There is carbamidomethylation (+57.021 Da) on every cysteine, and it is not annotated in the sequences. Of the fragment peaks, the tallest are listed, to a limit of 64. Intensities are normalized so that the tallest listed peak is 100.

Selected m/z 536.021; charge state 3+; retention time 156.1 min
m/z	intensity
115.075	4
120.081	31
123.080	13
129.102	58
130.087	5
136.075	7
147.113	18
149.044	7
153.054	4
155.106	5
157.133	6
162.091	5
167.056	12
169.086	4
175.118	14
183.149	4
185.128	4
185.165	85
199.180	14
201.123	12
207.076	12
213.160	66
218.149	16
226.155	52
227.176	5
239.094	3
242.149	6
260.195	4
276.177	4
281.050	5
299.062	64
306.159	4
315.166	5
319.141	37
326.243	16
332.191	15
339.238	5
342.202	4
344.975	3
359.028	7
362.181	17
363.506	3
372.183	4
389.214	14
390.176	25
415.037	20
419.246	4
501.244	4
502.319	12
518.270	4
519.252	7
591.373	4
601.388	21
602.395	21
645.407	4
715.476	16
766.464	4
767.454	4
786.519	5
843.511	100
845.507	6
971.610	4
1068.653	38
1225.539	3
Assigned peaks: y1 = 175.118, y2 = 306.159, y3 = 419.246, y5 = 645.407, y7 = 843.511, y8 = 971.610, y9 = 1068.653, y10++ = 591.373, b2 = 213.160, b3 = 326.243, a2 = 185.165, int. LPK = 339.238
Proposed peptide: VLLVLPKPTLIIMR, probability 99%
Mods: none
Molecular formula: C77H140N18O16S
Calculated monoisotopic mass: 1605.0415 Da
Matched intensity: 35%
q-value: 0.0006
Organism: Mus musculus

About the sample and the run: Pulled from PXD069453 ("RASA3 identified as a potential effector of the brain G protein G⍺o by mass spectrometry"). Taxonomy: Mus musculus. Conditions of this sample: material: whole brain lysate immunoprecipitate; treatment: anti-Gαo IP, GTPγS; dose: 100 µM nucleotide; extract: gel plug in-gel tryptic digest. Protease for the digest: trypsin. The spectra come from Q Exactive Plus, and fragmentation was by HCD.